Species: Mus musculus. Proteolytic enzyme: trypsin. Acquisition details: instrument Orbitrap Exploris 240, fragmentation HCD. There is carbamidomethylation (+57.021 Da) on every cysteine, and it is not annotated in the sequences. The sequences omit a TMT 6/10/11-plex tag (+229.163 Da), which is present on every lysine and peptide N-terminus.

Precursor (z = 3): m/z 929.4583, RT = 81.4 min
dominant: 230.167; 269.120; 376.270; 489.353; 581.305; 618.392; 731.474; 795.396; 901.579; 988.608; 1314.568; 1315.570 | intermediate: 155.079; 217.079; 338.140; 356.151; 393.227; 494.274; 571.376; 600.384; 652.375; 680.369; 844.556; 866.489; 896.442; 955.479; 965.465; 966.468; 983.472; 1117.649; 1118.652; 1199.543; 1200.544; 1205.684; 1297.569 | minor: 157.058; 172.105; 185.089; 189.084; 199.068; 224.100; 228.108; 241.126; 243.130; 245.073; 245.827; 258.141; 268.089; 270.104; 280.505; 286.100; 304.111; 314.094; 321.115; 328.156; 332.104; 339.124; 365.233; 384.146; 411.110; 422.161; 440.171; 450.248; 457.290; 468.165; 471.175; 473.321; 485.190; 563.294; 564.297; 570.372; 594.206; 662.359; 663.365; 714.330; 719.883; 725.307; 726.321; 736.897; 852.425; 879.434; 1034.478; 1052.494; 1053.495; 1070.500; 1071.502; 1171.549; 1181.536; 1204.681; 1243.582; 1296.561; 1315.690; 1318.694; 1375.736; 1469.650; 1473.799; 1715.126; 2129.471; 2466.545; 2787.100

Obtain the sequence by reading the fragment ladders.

The neutral mass calculated from the precursor m/z 929.4583 and charge 3+ is 2785.353 Da.

Reading from the C-terminal end, the y series starts at water plus a proton (19.018):
y1 376.270: +357.252 = K(+229.16)
y2 489.353: +113.083 = L/I
y3 618.392: +129.039 = E
y4 731.474: +113.082 = L/I
y5 844.556: +113.082 = L/I
y6 901.579: +57.023 = G
y7 988.608: +87.029 = S
y8 1117.649: +129.041 = E
y9 1204.681: +87.032 = S
y11 1375.736: +171.055 = a gap (could be G + N, in either order)
Between the last y ion and the whole peptide (MH+): 1410.62 = a gap, left open

b series, read from the N-terminus, starting from a proton (1.007):
b1 393.227: +392.220 = Y with the terminal +229.16
b2 494.274: +101.047 = T
b3 581.305: +87.031 = S
b4 680.369: +99.064 = V
b5 795.396: +115.027 = D
b6 896.442: +101.046 = T
b7 983.472: +87.030 = S
b8 1070.500: +87.028 = S
b9 1199.543: +129.043 = E
b10 1314.568: +115.025 = D

Across the two ladders, b 1314.568 to the complement of y 1375.736: 97.06 = P

That gives YTSVDTSSEDP{171.055}SESGLLELK; these steps do not settle the rest. L is written for L/I.

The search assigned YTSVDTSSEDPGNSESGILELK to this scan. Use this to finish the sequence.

171.055 = GN (calculated 171.064)
The peptide's calculated mass is 2785.391 Da.

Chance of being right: 99%
Fragment ions:
mz,ion
155.079,int PG
189.084,int TS
199.068,int DT-H2O
217.079,int DT
230.167,tag ion
243.130,int LE
245.073,int ED
258.141,int SGI
269.120,int PGN
270.104,int DPG
286.100,int DTS-H2O
304.111,int DTS
314.094,int SED-H2O
332.104,int SED
356.151,int PGNS
365.233,a1
376.270,y1
384.146,int DPGN
393.227,b1
485.190,int PGNSE
489.353,y2
494.274,b2
563.294,b3-H2O
581.305,b3
600.384,y3-H2O
618.392,y3
652.375,a4
662.359,b4-H2O
680.369,b4
731.474,y4
736.897,y12²⁺
795.396,b5
844.556,y5
896.442,b6
901.579,y6
955.479,a7
965.465,b7-H2O
966.468,b7-H2O 13C
983.472,b7
988.608,y7
1052.494,b8-H2O
1070.500,b8
1071.502,b8 13C
1117.649,y8
1118.652,y8 13C
1171.549,a9
1181.536,b9-H2O
1199.543,b9
1200.544,b9 13C
1204.681,y9
1205.684,y9 13C
1296.561,b10-H2O
1297.569,b10-H2O 13C
1314.568,b10
1315.570,b10 13C
1375.736,y11